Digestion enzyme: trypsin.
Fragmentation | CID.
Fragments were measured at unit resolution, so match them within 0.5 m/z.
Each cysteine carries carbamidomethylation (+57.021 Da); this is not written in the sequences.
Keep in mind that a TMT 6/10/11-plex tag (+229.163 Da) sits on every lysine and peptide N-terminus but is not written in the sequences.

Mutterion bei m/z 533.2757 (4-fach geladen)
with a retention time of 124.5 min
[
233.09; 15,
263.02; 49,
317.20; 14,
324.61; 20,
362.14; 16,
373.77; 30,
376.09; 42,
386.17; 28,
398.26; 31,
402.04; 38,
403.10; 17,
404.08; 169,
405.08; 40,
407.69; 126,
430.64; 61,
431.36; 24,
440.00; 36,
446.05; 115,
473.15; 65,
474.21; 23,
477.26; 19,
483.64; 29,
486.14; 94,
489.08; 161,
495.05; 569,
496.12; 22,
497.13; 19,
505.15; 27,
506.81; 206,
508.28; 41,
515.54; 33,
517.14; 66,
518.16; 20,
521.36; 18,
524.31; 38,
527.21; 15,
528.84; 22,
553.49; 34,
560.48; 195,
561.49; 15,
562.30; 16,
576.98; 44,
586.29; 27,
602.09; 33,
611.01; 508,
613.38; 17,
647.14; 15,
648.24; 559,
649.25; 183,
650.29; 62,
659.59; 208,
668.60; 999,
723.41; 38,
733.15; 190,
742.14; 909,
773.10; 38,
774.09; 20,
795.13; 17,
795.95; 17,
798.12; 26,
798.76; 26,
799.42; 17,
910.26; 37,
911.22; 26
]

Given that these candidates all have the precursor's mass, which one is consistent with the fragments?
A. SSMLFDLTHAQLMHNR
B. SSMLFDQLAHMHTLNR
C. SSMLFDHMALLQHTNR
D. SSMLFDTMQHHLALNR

Choice D (SSMLFDTMQHHLALNR).

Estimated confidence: 99%
Identified fragments:
a_2: 376.09
b_2-H2O: 386.17
y_3: 402.04
b_2: 404.08
b_2 13C: 405.08
y_10³⁺: 407.69
y_11³⁺: 446.05
y_4: 473.15
y_4 13C: 474.21
y_8-NH3²⁺ or y_8-H2O²⁺: 486.14
y_8²⁺ or y_12³⁺: 495.05
b_3-H2O: 517.14
b_3-H2O 13C: 518.16
y_9²⁺: 560.48
y_5: 586.29
y_10²⁺: 611.01
b_4: 648.24
b_4 13C: 649.25
y_11-H2O²⁺ or y_11-NH3²⁺: 659.59
y_11²⁺: 668.60
y_6: 723.41
y_12-H2O²⁺ or y_12-NH3²⁺: 733.15
y_12²⁺: 742.14
b_6: 910.26
b_6 13C: 911.22